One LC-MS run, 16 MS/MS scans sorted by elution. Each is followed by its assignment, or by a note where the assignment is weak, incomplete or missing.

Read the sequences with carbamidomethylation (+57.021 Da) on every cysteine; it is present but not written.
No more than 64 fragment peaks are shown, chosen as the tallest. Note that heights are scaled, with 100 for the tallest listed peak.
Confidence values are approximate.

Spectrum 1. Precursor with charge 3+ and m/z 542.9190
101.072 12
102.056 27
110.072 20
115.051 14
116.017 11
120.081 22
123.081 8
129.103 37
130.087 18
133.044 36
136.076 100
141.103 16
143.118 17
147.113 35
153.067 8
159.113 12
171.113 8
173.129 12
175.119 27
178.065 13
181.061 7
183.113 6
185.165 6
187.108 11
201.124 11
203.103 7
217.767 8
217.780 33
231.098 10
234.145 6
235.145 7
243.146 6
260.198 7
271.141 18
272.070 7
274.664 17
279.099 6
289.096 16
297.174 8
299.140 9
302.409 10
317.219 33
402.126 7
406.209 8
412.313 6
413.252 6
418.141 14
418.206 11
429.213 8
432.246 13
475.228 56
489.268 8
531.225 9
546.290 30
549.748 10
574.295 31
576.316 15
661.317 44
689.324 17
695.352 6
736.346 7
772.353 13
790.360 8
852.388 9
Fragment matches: {"175.119": "y1", "418.206": "y4", "475.228": "y5", "574.295": "y6", "689.324": "y7", "852.388": "y8", "289.096": "b2", "418.141": "b3", "531.225": "b4", "272.070": "b2-NH3", "133.044": "a1", "271.141": "internal VGGG", "101.072": "immonium Q", "102.056": "immonium E", "136.076": "immonium Y"}
Possible identities: {"CQELK[+114.0429]YDVGGGER picked at isotope +2": "99%"}
Protein's organism: Homo sapiens

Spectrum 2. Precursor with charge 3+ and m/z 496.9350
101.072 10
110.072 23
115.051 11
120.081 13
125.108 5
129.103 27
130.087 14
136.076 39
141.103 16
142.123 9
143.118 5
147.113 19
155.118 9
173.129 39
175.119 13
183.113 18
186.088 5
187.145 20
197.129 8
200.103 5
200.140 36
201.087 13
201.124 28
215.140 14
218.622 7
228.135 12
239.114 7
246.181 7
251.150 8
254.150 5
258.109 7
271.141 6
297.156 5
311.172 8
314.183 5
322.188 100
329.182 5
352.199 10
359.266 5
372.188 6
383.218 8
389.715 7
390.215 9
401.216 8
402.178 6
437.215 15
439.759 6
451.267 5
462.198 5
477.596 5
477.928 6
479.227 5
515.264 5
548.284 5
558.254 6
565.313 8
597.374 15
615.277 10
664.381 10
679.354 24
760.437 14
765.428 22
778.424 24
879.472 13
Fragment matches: {"147.113": "y1", "246.181": "y2", "359.266": "y3", "597.374": "y5", "760.437": "y6", "372.188": "b2", "615.277": "b4", "129.103": "y1-H2O", "130.087": "y1-NH3", "101.072": "immonium Q", "110.072": "immonium H", "136.076": "immonium Y"}
Possible identities: {"K[+114.0429]EQDIYTHLVK picked at isotope +1": "95%"}
Protein's organism: Homo sapiens

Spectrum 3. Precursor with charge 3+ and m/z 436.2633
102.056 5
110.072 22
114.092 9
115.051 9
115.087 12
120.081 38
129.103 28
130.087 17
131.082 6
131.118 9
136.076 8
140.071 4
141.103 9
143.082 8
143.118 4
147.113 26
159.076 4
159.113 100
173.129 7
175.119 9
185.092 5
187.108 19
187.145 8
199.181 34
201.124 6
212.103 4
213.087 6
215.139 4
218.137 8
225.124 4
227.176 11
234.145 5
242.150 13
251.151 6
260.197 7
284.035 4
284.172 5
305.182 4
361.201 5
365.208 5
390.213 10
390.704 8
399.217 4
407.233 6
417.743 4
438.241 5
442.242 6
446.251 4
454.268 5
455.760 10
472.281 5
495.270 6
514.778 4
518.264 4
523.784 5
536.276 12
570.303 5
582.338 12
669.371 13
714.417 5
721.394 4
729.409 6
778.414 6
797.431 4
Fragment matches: {"147.113": "y1", "536.276": "y5", "721.394": "y7", "361.201": "y7 2+", "417.743": "y8 2+", "242.150": "b2", "129.103": "y1-H2O", "130.087": "y1-NH3", "201.124": "y2-NH3", "225.124": "b2-NH3", "454.268": "b4-NH3", "284.172": "b5-NH3 2+", "120.081": "immonium F"}
Possible identities: {"LQKTIGKGNFAK picked at isotope +2": "80%", "none of these": "20%"}

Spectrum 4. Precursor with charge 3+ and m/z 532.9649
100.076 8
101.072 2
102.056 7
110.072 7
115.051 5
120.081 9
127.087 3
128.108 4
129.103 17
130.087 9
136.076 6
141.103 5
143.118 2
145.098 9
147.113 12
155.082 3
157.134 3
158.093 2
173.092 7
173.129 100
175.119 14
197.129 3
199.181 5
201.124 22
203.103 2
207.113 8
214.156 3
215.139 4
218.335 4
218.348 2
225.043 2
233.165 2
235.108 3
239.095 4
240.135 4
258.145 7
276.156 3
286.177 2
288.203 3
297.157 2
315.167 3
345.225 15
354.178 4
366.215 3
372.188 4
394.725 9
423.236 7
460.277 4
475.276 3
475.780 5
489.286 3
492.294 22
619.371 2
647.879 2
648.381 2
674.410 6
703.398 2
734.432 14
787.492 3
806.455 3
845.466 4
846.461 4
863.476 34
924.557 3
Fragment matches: {"147.113": "y1", "276.156": "y2", "460.277": "y4", "674.410": "y6", "787.492": "y7", "924.557": "y8", "647.879": "y10 2+", "173.092": "b2", "129.103": "y1-H2O", "130.087": "y1-NH3", "258.145": "y2-H2O", "703.398": "y11-H2O 2+", "155.082": "b2-H2O", "145.098": "a2", "101.072": "immonium Q", "102.056": "immonium E", "110.072": "immonium H", "648.381": "y10 2+ M+1"}
Possible identities: {"ATEK[+114.0429]QHITLALEK picked at isotope +1": "99%"}
Protein's organism: Homo sapiens

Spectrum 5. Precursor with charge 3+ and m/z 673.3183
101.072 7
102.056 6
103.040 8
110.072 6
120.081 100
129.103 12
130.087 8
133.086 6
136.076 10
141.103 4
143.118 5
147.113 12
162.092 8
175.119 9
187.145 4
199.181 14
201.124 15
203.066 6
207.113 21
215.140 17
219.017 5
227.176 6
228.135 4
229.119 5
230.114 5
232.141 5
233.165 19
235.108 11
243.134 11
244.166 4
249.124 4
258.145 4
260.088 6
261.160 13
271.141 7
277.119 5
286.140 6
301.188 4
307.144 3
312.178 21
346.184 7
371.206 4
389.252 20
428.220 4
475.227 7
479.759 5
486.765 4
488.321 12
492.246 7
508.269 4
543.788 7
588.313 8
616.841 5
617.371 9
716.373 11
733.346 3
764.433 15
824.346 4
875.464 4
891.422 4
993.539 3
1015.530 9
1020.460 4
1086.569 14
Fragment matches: {"147.113": "y1", "389.252": "y2", "488.321": "y3", "764.433": "y5", "993.539": "y7", "235.108": "b2", "129.103": "y1-H2O", "130.087": "y1-NH3", "875.464": "y6-NH3", "207.113": "a2", "260.088": "internal SDG", "286.140": "internal DGL", "101.072": "immonium Q", "102.056": "immonium E", "120.081": "immonium F"}
Possible identities: {"FSDGLESN[+0.9840]SSTQFEVK[+114.0429]K": "85%", "none of these": "15%"}
Error: +2.7 ppm

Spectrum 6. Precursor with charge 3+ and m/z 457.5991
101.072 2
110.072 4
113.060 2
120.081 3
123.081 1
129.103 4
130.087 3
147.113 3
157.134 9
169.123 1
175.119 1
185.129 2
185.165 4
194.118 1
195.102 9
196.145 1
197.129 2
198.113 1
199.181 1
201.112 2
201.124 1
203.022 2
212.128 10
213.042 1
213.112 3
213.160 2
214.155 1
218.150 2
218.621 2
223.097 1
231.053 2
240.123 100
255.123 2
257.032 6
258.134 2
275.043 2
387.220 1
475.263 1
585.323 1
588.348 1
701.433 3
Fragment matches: {"147.113": "y1", "218.150": "y2", "387.220": "y7 2+", "185.129": "b2", "129.103": "y1-H2O", "130.087": "y1-NH3", "201.124": "y2-NH3", "585.323": "y11-NH3 2+", "157.134": "a2", "101.072": "immonium Q", "110.072": "immonium H", "120.081": "immonium F"}
Possible identities: {"ALQIATHTAFVAK": "70%", "none of these": "30%"}

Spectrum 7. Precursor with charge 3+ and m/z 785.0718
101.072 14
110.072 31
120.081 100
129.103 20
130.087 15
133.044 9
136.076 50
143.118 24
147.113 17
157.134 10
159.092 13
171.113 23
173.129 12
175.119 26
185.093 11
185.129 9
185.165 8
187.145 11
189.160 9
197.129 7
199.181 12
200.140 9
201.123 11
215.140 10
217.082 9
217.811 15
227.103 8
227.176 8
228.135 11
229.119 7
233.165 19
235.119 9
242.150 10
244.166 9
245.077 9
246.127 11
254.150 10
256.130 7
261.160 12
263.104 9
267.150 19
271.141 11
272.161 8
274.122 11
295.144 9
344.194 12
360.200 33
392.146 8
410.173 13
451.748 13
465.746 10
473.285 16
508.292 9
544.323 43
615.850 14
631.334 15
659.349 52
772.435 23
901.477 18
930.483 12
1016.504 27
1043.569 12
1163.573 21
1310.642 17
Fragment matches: {"175.119": "y1", "360.200": "y4", "473.285": "y5", "544.323": "y6", "659.349": "y7", "772.435": "y8", "901.477": "y9", "1016.504": "y10", "1163.573": "y11", "1310.642": "y12", "344.194": "b2", "930.483": "b6", "465.746": "b6 2+", "1043.569": "b7", "143.118": "internal IG-CO", "157.134": "internal AI-CO", "171.113": "internal IG", "185.129": "internal AI", "199.181": "internal LI-CO", "201.123": "internal ID-CO", "217.082": "internal DE-CO", "227.176": "internal LI", "228.135": "internal IGG", "229.119": "internal ID", "233.165": "internal IF-CO", "242.150": "internal AIG", "245.077": "internal DE", "246.127": "internal CL-CO", "261.160": "internal IF", "263.104": "internal FD", "267.150": "internal FF-CO", "274.122": "internal CL", "295.144": "internal FF", "392.146": "internal FDE", "410.173": "internal FFD", "120.081": "immonium F", "133.044": "immonium C(cam)"}
Possible identities: {"TK[+114.0429]K[+114.0429]ACLIFFDEIDAIGGAR": "90%"}
Error: +1.7 ppm | Protein's organism: Homo sapiens

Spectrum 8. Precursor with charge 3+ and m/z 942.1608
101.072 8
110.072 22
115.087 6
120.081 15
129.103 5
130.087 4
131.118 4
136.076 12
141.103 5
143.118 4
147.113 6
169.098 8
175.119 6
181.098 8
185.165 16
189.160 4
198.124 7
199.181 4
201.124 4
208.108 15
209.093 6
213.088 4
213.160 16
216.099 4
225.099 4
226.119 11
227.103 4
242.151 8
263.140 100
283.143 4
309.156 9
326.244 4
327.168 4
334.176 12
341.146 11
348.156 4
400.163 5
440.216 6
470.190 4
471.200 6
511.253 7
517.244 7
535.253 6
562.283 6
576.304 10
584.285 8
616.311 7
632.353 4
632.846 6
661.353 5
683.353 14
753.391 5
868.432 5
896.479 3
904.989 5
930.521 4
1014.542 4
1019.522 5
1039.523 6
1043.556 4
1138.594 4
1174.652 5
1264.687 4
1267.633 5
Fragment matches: {"147.113": "y1", "562.283": "y5", "661.353": "y6", "1174.652": "y10", "400.163": "b3", "471.200": "b4", "584.285": "b5", "683.353": "b6", "129.103": "y1-H2O", "130.087": "y1-NH3", "101.072": "immonium Q", "110.072": "immonium H", "120.081": "immonium F"}
Possible identities: {"FDHALVPEENIN[+0.9840]GVISALK[+114.0429]VSQAEK picked at isotope +1": "65%", "FDHALVPEENINGVISALK[+114.0429]VSQAEK picked at isotope +2": "20%", "FDHALVPEEN[+0.9840]INGVISALK[+114.0429]VSQAEK picked at isotope +1": "10%"}
A deamidated peptide is hard to tell from a heavier isotope of the unmodified one.
Protein's organism: Homo sapiens

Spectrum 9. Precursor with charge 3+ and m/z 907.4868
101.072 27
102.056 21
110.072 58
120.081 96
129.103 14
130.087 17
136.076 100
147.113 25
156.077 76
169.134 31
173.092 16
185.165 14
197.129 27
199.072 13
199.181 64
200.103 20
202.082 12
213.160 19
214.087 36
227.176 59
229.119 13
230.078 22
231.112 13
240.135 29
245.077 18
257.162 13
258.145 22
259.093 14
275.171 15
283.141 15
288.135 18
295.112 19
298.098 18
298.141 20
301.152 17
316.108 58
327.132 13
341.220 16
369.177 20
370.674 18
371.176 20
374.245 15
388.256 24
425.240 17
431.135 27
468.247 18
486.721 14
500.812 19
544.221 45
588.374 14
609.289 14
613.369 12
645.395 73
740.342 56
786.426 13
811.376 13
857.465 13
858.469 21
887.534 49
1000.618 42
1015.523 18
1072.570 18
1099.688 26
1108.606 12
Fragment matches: {"147.113": "y1", "275.171": "y2", "388.256": "y3", "588.374": "y5", "645.395": "y6", "887.534": "y7", "1000.618": "y8", "500.812": "y8 2+", "1099.688": "y9", "227.176": "b2", "374.245": "b3", "129.103": "y1-H2O", "130.087": "y1-NH3", "257.162": "y2-H2O", "258.145": "y2-NH3", "199.181": "a2", "101.072": "immonium Q", "102.056": "immonium E", "120.081": "immonium F"}
Possible identities: {"LLFM[+15.9949]ANEADLDEELVIK[+114.0429]GSILQK picked at isotope +1": "85%", "LLFM[+15.9949]AN[+0.9840]EADLDEELVIK[+114.0429]GSILQK": "5%"}
A deamidated peptide is hard to tell from a heavier isotope of the unmodified one.
Protein's organism: Homo sapiens

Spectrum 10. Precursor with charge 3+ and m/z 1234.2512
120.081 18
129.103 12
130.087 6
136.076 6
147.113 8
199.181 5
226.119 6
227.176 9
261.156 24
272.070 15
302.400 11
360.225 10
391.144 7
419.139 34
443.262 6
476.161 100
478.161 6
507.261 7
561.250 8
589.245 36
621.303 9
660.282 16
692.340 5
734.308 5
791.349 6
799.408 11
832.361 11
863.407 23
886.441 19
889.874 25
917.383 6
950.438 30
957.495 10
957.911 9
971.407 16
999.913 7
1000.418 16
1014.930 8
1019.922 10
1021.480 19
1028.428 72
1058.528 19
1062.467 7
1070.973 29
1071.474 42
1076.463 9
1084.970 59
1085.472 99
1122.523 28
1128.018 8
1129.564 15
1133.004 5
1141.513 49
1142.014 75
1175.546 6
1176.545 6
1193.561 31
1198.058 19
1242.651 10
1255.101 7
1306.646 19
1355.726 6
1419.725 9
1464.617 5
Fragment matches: {"147.113": "y1", "261.156": "y2", "360.225": "y3", "507.261": "y4", "621.303": "y5", "692.340": "y6", "863.407": "y8", "950.438": "y9", "1021.480": "y10", "1122.523": "y11", "1193.561": "y12", "1306.646": "y13", "1419.725": "y14", "272.070": "b2", "419.139": "b3", "476.161": "b4", "589.245": "b5", "660.282": "b6", "917.383": "b8", "1464.617": "b12", "832.361": "b14 2+", "889.874": "b15 2+", "971.407": "b16 2+", "999.913": "b17 2+", "1028.428": "b18 2+", "1084.970": "b19 2+", "1141.513": "b20 2+", "1198.058": "b21 2+", "129.103": "y1-H2O", "130.087": "y1-NH3", "443.262": "y4-CH4SO", "799.408": "y8-CH4SO", "886.441": "y9-CH4SO", "1058.528": "y11-CH4SO", "1129.564": "y12-CH4SO", "1175.546": "y12-H2O", "1176.545": "y12-NH3", "1242.651": "y13-CH4SO", "1355.726": "y14-CH4SO", "1019.922": "b18-NH3 2+", "1076.463": "b19-NH3 2+", "1133.004": "b20-NH3 2+", "391.144": "a3", "561.250": "a5", "199.181": "internal LL-CO", "227.176": "internal LL", "120.081": "immonium F", "136.076": "immonium Y", "1000.418": "b17 2+ M+1", "1085.472": "b19 2+ M+1", "1142.014": "b20 2+ M+1"}
Possible identities: {"CQ[-17.0265]FGLAQECLHHAQDYGGLLLLATASGNANM[+15.9949]VNK": "75%", "none of these": "25%"}

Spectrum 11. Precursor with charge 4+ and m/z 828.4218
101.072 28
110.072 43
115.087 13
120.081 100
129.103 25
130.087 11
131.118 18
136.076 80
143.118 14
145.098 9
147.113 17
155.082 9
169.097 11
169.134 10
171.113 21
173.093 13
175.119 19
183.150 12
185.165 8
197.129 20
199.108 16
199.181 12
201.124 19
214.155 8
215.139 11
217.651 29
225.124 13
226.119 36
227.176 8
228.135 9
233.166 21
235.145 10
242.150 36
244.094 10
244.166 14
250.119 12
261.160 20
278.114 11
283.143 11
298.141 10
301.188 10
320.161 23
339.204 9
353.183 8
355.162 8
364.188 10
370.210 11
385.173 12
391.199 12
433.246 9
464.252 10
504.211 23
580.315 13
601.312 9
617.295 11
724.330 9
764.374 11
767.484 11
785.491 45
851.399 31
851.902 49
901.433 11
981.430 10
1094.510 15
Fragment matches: {"147.113": "y1", "244.166": "y2", "301.188": "y3", "464.252": "y4", "601.312": "y5", "764.374": "y6", "901.433": "y7", "851.399": "y15 2+", "173.093": "b2", "320.161": "b3", "433.246": "b4", "580.315": "b5", "129.103": "y1-H2O", "130.087": "y1-NH3", "155.082": "b2-H2O", "145.098": "a2", "339.204": "internal LPQ", "385.173": "internal PTAD", "391.199": "internal YNI", "101.072": "immonium Q", "110.072": "immonium H", "120.081": "immonium F", "136.076": "immonium Y", "851.902": "y15 2+ M+1"}
Possible identities: {"TAFLFILPQYNISVPTADSETVHYHYGPK picked at isotope +2": "60%", "TAFLFILPQYN[+0.9840]ISVPTADSETVHYHYGPK picked at isotope +1": "20%", "TAFLFILPQ[+0.9840]YNISVPTADSETVHYHYGPK picked at isotope +1": "5%"}
A deamidated peptide is hard to tell from a heavier isotope of the unmodified one.
Protein's organism: Homo sapiens

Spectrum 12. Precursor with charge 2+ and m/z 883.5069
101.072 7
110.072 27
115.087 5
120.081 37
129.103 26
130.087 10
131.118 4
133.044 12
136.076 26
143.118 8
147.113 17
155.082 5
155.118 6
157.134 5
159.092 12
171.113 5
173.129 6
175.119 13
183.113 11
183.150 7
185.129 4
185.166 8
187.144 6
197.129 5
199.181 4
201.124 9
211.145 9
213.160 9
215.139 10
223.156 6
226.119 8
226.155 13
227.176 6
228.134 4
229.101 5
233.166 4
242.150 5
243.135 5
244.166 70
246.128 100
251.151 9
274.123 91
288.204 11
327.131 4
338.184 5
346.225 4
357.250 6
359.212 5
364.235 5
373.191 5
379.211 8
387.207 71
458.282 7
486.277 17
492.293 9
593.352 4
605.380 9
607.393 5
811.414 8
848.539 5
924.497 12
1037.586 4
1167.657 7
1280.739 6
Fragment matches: {"147.113": "y1", "244.166": "y2", "357.250": "y3", "607.393": "y5", "848.539": "y7", "1167.657": "y9", "1280.739": "y10", "274.123": "b2", "387.207": "b3", "486.277": "b4", "129.103": "y1-H2O", "130.087": "y1-NH3", "226.155": "y2-H2O", "133.044": "a1", "246.128": "a2", "359.212": "a3", "458.282": "a4", "183.150": "internal IP-CO", "185.166": "internal LV-CO", "187.144": "internal IT-CO", "197.129": "internal IT-H2O", "199.181": "internal IL-CO", "211.145": "internal IP", "213.160": "internal LV", "215.139": "internal IT", "223.156": "internal HL-CO", "227.176": "internal IL", "242.150": "internal IQ", "251.151": "internal HL", "364.235": "internal HLI", "379.211": "internal IQH", "492.293": "internal IQHL", "101.072": "immonium Q", "110.072": "immonium H", "159.092": "immonium W"}
Possible identities: {"CILVITW[+31.9898]IQHLIPK": "85%", "none of these": "15%"}
Error: +1.8 ppm | Protein's organism: Homo sapiens

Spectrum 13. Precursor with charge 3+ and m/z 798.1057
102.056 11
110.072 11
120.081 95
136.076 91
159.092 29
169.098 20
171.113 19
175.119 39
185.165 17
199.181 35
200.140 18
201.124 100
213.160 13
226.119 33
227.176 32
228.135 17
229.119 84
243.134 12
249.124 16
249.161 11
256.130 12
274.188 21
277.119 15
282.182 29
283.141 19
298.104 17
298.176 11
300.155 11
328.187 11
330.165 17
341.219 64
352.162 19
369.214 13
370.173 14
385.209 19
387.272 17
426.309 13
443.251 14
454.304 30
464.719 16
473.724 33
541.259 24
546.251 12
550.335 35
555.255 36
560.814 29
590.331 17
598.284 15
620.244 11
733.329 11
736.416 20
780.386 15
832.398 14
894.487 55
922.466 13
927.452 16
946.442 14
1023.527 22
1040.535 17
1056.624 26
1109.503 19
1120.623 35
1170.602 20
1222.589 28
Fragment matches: nothing assigned
Possible identities: no reliable match

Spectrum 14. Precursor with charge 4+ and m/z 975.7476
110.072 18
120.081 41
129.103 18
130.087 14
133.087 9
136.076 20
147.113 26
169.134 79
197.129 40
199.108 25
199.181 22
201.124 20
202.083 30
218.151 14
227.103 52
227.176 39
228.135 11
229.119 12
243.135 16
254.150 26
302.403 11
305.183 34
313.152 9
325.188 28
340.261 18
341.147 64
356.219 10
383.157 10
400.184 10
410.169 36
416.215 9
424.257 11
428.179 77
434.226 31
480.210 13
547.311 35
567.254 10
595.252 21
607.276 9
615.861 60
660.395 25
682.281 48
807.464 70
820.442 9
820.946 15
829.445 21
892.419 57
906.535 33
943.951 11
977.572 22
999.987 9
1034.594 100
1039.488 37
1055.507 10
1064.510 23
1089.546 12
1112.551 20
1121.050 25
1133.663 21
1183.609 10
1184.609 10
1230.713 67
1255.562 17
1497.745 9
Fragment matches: {"147.113": "y1", "218.151": "y2", "305.183": "y3", "434.226": "y4", "547.311": "y5", "660.395": "y6", "807.464": "y7", "906.535": "y8", "977.572": "y9", "1034.594": "y10", "1133.663": "y11", "1230.713": "y12", "615.861": "y12 2+", "829.445": "y16 2+", "229.119": "b2", "595.252": "b5", "682.281": "b6", "892.419": "b8", "1039.488": "b9", "1255.562": "b11", "999.987": "b16 2+", "1064.510": "b17 2+", "1121.050": "b18 2+", "129.103": "y1-H2O", "130.087": "y1-NH3", "416.215": "y4-H2O", "820.442": "y16-H2O 2+", "1055.507": "b17-H2O 2+", "201.124": "a2", "567.254": "a5", "169.134": "internal PV-CO", "197.129": "internal PV", "199.108": "internal PE-CO", "199.181": "internal LL-CO", "202.083": "internal NS", "227.103": "internal PE", "227.176": "internal LL", "228.135": "internal IN", "243.135": "internal LE", "254.150": "internal PVG", "325.188": "internal PVGA", "341.147": "internal PEN", "356.219": "internal LLE", "424.257": "internal PVGAV", "428.179": "internal PENS", "110.072": "immonium H", "120.081": "immonium F", "820.946": "y16-H2O 2+ M+1"}
Possible identities: {"DINDHSPIFSEK[+114.0429]QM[+15.9949]LLEIPENSPVGAVFLLESAK picked at isotope +2": "99%"}
Protein's organism: Homo sapiens

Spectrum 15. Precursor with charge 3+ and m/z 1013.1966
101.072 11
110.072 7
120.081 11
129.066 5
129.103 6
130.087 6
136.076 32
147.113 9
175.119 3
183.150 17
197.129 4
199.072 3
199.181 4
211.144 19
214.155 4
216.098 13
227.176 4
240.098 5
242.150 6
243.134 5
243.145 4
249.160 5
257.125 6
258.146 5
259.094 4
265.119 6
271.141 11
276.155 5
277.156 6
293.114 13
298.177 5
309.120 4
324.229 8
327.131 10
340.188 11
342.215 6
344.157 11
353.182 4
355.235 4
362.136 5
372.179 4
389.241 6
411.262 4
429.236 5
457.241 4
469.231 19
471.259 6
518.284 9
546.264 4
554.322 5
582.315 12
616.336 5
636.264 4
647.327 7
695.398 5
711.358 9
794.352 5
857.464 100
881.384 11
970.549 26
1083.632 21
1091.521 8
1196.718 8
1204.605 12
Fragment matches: {"147.113": "y1", "276.155": "y2", "389.241": "y3", "518.284": "y4", "647.327": "y5", "857.464": "y7", "429.236": "y7 2+", "970.549": "y8", "1083.632": "y9", "1196.718": "y10", "342.215": "b2", "471.259": "b3", "794.352": "b5", "881.384": "b6", "1091.521": "b8", "546.264": "b8 2+", "1204.605": "b9", "129.103": "y1-H2O", "130.087": "y1-NH3", "258.146": "y2-H2O", "183.150": "internal PL-CO", "199.181": "internal LL-CO", "211.144": "internal PL", "214.155": "internal QL-CO", "216.098": "internal SQ", "227.176": "internal LL", "242.150": "internal QL", "243.134": "internal LE", "249.160": "internal LY-CO", "257.125": "internal QQ", "259.094": "internal EE", "265.119": "internal YE-CO", "277.156": "internal LY", "293.114": "internal YE", "298.177": "internal SPL", "324.229": "internal PLL", "340.188": "internal PLE", "344.157": "internal SQQ", "355.235": "internal QLL", "372.179": "internal LEE", "411.262": "internal SPLL", "457.241": "internal SQQL", "469.231": "internal PLEE", "582.315": "internal PLEEL", "616.336": "internal PLLYE", "711.358": "internal PLEELE", "101.072": "immonium Q", "136.076": "immonium Y"}
Possible identities: {"VK[+114.0429]ECYSPLLYESQQLLIPLEELEK picked at isotope +2": "98%"}
Protein's organism: Homo sapiens

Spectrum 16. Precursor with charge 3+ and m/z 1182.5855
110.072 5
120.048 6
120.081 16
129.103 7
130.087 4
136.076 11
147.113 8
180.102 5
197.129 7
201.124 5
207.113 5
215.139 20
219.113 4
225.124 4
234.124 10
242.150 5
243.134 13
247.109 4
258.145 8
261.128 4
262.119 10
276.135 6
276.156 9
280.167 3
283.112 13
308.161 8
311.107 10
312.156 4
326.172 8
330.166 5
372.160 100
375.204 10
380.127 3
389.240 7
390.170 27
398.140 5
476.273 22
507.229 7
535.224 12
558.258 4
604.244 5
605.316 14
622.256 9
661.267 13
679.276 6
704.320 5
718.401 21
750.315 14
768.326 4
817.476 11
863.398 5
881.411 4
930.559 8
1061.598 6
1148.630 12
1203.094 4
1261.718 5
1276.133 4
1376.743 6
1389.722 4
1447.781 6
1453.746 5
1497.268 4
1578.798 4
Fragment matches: {"147.113": "y1", "276.156": "y2", "389.240": "y3", "476.273": "y4", "605.316": "y5", "718.401": "y6", "817.476": "y7", "930.559": "y8", "1061.598": "y9", "1148.630": "y10", "1261.718": "y11", "1376.743": "y12", "1447.781": "y13", "1203.094": "y22 2+", "1389.722": "y25 2+", "1453.746": "y27 2+", "1497.268": "y28 2+", "1578.798": "y29 2+", "243.134": "b2", "390.170": "b3", "768.326": "b7", "881.411": "b8", "129.103": "y1-H2O", "130.087": "y1-NH3", "258.145": "y2-H2O", "225.124": "b2-H2O", "326.172": "b3-CH4SO", "372.160": "b3-H2O", "535.224": "b4-H2O", "622.256": "b5-H2O", "679.276": "b6-H2O", "750.315": "b7-H2O", "863.398": "b8-H2O", "215.139": "a2", "201.124": "internal LS", "242.150": "internal GAL", "261.128": "internal LM[+15.9949]", "283.112": "internal M[+15.9949]Y-CO", "311.107": "internal M[+15.9949]Y", "312.156": "internal LES-H2O", "330.166": "internal LES", "380.127": "internal M[+15.9949]YS-H2O", "398.140": "internal M[+15.9949]YS", "110.072": "immonium H", "120.081": "immonium F", "136.076": "immonium Y"}
Possible identities: {"ELM[+15.9949]YSGALLFFSHGQQN[+0.9840]SAADLSMLVLESLEK": "55%", "ELM[+15.9949]YSGALLFFSHGQQ[+0.9840]NSAADLSMLVLESLEK": "15%", "ELM[+15.9949]YSGALLFFSHGQ[+0.9840]QNSAADLSMLVLESLEK": "15%", "ELM[+15.9949]YSGALLFFSHGQQNSAADLSMLVLESLEK picked at isotope +1": "10%"}
A deamidated peptide is hard to tell from a heavier isotope of the unmodified one.
Protein's organism: Homo sapiens

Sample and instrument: Sample from Homo sapiens. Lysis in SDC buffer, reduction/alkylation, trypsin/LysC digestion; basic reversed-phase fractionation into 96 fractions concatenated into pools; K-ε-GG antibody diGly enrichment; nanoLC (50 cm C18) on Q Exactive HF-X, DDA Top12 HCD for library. Sample details: strain: U2OS; material: cells; treatment: MG132 (proteasome inhibitor); dose: 10 µM; time: 4 h; medium: DMEM with 10% fetal bovine serum; extract: diGly (K-ε-GG) antibody enrichment; fraction: pool P1. Digestion enzyme: trypsin. Method used for fragmentation: HCD.